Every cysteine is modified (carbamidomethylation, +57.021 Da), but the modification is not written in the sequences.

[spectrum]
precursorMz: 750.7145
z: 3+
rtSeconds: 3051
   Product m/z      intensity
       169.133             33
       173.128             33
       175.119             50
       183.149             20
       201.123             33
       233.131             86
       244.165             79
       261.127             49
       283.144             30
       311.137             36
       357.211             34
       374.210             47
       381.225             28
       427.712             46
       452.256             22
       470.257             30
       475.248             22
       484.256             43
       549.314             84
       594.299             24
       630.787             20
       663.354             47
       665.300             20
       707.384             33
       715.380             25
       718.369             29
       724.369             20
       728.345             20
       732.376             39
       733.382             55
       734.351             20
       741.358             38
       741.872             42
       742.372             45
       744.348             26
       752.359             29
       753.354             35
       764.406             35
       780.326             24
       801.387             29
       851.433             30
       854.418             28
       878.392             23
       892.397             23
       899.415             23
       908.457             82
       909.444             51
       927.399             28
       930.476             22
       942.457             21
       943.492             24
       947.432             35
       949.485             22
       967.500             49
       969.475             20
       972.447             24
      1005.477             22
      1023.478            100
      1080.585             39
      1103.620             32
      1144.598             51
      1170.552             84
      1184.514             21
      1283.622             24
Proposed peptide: M(+15.99)LINQHTLIFDGSTNPAHPK [secure, 99%]
Mods: oxidation on M1
Formula: C99H156N28O30S
Theoretical neutral mass: 2249.1263 Da
Precursor mass error: -2.0 ppm
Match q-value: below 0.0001
Source protein: [Pyruvate dehydrogenase (acetyl-transferring)] kinase isozyme 2, mitochondrial (Pdk2, Q9JK42)
Species: Mus musculus
Neutral mass: 2249.122 Da
Order not fixed by the main ion series: M1-L2, N4-T7, P19-K20
Annotation: 244.165 y2+; 381.225 y3+; 452.256 y4+; 549.314 y5+; 663.354 y6+; 764.406 y7+; 851.433 y8+; 908.457 y9+; 1023.478 y10+; 1170.552 y11+; 1283.622 y12+; 261.127 b2+; 374.210 b3+; 854.418 b7+; 427.712 b7++; 967.500 b8+; 484.256 b8++; 1080.585 b9+; 1005.477 y10-H2O+; 949.485 b8-H2O+; 475.248 b8-H2O++; 233.131 a2+

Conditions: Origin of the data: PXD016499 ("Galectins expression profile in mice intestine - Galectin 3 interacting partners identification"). The sample was sourced from Mus musculus. Conditions of this sample: strain: C57BL/6; material: jejunum enterocytes. Cleavage enzyme: trypsin. MS/MS fragmentation: HCD.